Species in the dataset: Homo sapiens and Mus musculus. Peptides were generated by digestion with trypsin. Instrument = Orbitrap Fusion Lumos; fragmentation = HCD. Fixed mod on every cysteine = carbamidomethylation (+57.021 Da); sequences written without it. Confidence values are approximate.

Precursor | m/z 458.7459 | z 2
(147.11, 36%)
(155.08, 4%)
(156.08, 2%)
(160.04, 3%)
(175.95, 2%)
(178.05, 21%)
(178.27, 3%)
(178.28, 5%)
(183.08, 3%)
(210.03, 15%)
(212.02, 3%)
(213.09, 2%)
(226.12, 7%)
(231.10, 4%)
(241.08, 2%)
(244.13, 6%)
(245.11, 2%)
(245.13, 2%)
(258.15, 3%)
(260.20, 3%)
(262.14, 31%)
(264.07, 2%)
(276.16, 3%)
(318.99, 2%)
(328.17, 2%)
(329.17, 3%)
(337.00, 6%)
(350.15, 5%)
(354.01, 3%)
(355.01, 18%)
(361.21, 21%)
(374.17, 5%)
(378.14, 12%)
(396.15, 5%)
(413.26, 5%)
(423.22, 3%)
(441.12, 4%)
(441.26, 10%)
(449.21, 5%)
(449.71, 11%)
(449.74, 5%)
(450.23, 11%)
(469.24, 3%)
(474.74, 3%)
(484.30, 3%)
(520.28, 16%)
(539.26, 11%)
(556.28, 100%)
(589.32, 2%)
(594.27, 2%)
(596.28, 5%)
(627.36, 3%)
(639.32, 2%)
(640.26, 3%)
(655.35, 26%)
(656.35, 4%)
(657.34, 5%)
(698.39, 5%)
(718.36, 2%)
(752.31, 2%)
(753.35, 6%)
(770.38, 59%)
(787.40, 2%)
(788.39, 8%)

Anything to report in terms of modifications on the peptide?
No reportable modification.

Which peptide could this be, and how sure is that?
RNGIDVDK
Estimated confidence: 0.99
Runners-up: -

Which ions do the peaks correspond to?
- 147.11: y1
- 244.13: y2-H2O
- 245.11: y2-NH3
- 262.14: y2
- 328.17: b3
- 361.21: y3
- 413.26: a4
- 441.26: b4
- 449.74: precursor-H2O²⁺
- 450.23: precursor-NH3²⁺
- 539.26: b5-NH3
- 556.28: b5
- 589.32: y5
- 627.36: a6
- 655.35: b6
- 753.35: b7-NH3
- 770.38: b7
Likely co-fragmented peptide: EEHPFEK/2 at m/z 458.21, with y2 276.16, b3 396.15, y3 423.22, y4 520.28, y5 657.34